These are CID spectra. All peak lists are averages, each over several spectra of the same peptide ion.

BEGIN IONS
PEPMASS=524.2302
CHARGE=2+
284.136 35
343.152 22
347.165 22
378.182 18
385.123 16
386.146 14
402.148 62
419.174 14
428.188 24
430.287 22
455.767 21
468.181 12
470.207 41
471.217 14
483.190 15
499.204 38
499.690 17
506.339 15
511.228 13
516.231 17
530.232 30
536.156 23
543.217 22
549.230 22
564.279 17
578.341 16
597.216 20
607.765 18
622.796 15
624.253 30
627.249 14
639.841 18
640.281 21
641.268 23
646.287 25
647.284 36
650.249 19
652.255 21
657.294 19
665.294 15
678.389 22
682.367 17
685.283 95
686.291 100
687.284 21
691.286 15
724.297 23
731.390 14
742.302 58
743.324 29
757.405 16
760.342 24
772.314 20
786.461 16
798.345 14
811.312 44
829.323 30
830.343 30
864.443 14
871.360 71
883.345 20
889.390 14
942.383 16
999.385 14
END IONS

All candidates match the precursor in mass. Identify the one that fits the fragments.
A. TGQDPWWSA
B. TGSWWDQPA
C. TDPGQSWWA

A
b and y ions matched to peaks: 6 for A, 1 for B and 3 for C.

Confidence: very high
Interpreted peaks: b6 = 685.283 | b7 = 871.360 | b4 = 402.148 | internal PWW = 470.207 | b5 = 499.204 | y5 = 646.287 | y4 = 549.230 | a6 = 657.294 | b4-NH3 = 385.123 | a5 = 471.217